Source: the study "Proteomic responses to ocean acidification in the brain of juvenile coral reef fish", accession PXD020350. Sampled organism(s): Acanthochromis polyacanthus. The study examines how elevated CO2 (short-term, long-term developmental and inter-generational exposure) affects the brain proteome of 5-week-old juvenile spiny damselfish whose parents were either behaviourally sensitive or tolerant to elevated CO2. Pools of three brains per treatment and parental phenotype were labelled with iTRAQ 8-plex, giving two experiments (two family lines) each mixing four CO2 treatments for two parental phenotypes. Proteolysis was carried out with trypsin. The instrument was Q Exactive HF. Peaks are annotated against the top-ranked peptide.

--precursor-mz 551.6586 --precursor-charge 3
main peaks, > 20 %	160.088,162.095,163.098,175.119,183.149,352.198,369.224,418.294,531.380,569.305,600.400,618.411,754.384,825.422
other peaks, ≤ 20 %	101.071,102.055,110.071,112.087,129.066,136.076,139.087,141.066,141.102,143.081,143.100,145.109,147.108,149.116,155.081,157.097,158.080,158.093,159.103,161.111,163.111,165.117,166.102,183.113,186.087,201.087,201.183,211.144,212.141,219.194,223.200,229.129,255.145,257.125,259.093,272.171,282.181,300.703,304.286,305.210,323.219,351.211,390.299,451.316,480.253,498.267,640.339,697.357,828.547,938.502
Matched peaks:
* 369.224 = y3
* 600.400 = b3-H2O
* 418.294 = b1
* 754.384 = y8
* 175.119 = y1
* 618.411 = b3
* 531.380 = b2
* 825.422 = y9
* 183.149 = PL-CO internal
* 352.198 = y3-NH3
* 569.305 = y5
* 697.357 = y7
* 305.210 = cleaved tag
* 186.087 = AGG internal
* 498.267 = y4
* 828.547 = b5
* 211.144 = PL internal
* 640.339 = y6
* 101.071 = AG-CO internal
* 201.087 = AE internal
* 129.066 = AG internal
* 351.211 = y3-H2O
* 390.299 = a1
* 272.171 = y2
* 158.093 = y1-NH3
* 257.125 = AGGA internal
* 102.055 = immonium E
* 255.145 = y2-NH3
* 938.502 = y10
* 282.181 = PLA internal
* 143.081 = AA internal
* 480.253 = y4-H2O
* 112.087 = immonium R-NH3
Call: [iTRAQ8plex]-LISPLAGGAAEPPR
Probability correct: 0.99
Alternatives: none
Molecular formula: C67[13C]7H125N20[15N]O21
Calculated mass: 1651.9564 Da
Mass error: -1.5 ppm
Share of listed intensity explained: 70%
Cleavages seen: 13 of 13
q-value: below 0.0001
Residues the ladder does not order: none